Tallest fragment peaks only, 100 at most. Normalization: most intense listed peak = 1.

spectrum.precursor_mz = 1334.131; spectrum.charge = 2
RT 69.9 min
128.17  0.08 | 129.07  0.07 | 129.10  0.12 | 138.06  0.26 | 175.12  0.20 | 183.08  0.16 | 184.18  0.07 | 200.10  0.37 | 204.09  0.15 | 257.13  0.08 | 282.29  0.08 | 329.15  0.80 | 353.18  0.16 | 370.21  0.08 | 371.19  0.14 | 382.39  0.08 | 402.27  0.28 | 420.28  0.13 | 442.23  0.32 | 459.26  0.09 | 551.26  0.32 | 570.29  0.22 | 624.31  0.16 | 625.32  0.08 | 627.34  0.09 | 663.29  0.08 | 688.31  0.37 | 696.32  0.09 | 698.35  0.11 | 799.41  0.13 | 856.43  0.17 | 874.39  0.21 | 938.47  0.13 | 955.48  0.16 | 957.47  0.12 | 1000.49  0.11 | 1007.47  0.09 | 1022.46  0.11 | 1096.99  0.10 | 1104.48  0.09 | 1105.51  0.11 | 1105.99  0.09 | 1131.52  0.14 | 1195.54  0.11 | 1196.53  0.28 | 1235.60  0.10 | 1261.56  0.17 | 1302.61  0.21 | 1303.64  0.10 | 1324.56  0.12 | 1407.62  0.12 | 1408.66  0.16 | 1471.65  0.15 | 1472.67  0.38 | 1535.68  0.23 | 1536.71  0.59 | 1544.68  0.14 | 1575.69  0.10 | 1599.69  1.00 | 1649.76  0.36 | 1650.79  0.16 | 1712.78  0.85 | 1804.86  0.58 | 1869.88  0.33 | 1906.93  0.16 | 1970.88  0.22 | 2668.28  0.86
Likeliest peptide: AQELQQTGVLGAFESSFWHM(ox)QEK (prob. 0.99)
Mods: oxidation on M20
Formula: C118H175N31O38S
Monoisotopic mass: 2666.2435 Da
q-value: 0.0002
From protein: Laminin subunit beta-2 (LAMB2, P55268)
Residues: 1215-1237
Residues whose order the peaks leave open: A1-Q2, T7-G8, G11-A12, S15-F17, M20-K23
Annotated peaks:
129.10  y1-H2O
183.08  b2-NH3
200.10  b2
329.15  b3
353.18  int QEL-H2O
370.21  int LQQ
371.19  int QEL
442.23  b4
551.26  y4
570.29  b5
624.31  y5-CH4SO
688.31  y5
698.35  b6
856.43  b8
874.39  y6
938.47  b9-NH3
955.48  b9
1131.52  y9-CH4SO
1195.54  y9
1324.56  y10
1471.65  y11
1599.69  y13
1712.78  y14
1804.86  y16-CH4SO

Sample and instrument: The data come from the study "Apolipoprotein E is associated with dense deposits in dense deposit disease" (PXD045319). The sample is from Homo sapiens. The proteins underwent trypsin digestion.